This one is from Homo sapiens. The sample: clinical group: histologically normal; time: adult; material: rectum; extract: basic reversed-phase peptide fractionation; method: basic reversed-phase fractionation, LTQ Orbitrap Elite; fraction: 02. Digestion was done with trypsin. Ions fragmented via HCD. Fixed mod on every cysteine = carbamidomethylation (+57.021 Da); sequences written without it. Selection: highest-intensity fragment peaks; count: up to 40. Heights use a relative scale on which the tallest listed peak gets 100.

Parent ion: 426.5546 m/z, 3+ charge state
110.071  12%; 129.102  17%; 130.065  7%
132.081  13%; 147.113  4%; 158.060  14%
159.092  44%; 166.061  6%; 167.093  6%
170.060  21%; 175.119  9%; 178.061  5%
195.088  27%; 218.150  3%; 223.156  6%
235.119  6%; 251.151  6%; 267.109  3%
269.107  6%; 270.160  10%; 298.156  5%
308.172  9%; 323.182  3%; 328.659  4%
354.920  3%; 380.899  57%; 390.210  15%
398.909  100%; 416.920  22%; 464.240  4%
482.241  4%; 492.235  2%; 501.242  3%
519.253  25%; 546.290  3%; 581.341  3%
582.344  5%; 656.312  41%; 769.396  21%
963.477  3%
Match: WKGHIHESQR - firm
Precursor mass error: -0.4 ppm
Explained intensity: 37%
Bond coverage: 7 of 9
Protein match: Caskin-2 (CASKIN2, Q8WXE0)
Taxon: Homo sapiens
Observed mass: 1276.642 Da
Marked peaks: 110.071 imm(H); 159.092 imm(W); 175.119 y1; 298.156 b2-NH3; 308.172 internal-GHI; 323.182 internal-KGH; 328.659 y5++; 390.210 y3; 482.241 y8++; 492.235 b4-NH3; 501.242 y4-H2O; 519.253 y4; 546.290 y9++; 656.312 y5; 769.396 y6; 963.477 y8